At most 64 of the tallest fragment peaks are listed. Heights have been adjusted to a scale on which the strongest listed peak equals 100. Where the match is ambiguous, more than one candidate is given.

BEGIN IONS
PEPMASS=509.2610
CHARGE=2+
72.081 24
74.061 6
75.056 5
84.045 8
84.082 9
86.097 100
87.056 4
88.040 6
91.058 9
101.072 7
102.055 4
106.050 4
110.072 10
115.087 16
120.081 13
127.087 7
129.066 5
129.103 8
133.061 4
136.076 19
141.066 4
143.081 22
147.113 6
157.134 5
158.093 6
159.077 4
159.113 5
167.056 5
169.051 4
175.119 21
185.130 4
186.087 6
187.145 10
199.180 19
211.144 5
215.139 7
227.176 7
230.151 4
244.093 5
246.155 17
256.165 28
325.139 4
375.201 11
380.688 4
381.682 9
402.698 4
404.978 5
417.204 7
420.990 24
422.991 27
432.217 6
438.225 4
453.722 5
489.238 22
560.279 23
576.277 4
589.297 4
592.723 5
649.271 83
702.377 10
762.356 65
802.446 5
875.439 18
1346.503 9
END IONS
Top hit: AALLC(cam)NEAR, probability 99%
Mods: carbamidomethylation on C5
Elemental formula: C41H72N14O14S
Precursor mass error: +0.1 ppm
Matched intensity: 59%
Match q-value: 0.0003
Measured neutral mass: 1016.507 Da
Residues whose order the peaks leave open: none
Peak identities:
| m/z | ion |
|---|---|
| 84.045 | immonium E-H2O |
| 86.097 | immonium L/I |
| 87.056 | immonium N |
| 102.055 | immonium E |
| 115.087 | a2 |
| 143.081 | b2 |
| 157.134 | int. AL-CO |
| 158.093 | y1-NH3 |
| 175.119 | y1 |
| 185.130 | int. AL |
| 199.180 | int. LL-CO |
| 227.176 | int. LL |
| 244.093 | int. NE |
| 246.155 | y2 |
| 256.165 | b3 |
| 325.139 | y5^2+ |
| 375.201 | y3 |
| 381.682 | y6^2+ |
| 438.225 | y7^2+ |
| 489.238 | y4 |
| 649.271 | y5 |
| 762.356 | y6 |
| 875.439 | y7 |

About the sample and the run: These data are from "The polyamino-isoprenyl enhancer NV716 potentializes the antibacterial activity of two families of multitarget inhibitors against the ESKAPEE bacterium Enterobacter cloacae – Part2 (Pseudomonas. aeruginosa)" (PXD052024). The sample was sourced from Pseudomonas aeruginosa BWHPSA046. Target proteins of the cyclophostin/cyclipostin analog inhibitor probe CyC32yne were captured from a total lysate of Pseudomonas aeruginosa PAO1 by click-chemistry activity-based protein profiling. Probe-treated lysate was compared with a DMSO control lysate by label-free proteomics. Sample conditions: strain: PAO1; material: total cell lysate; extract: streptavidin enrichment of desthiobiotin-clicked proteins. enzyme=trypsin. MS used: Q Exactive Plus. Multiply charged fragments may be listed at their singly charged m/z, since the data were charge-deconvoluted.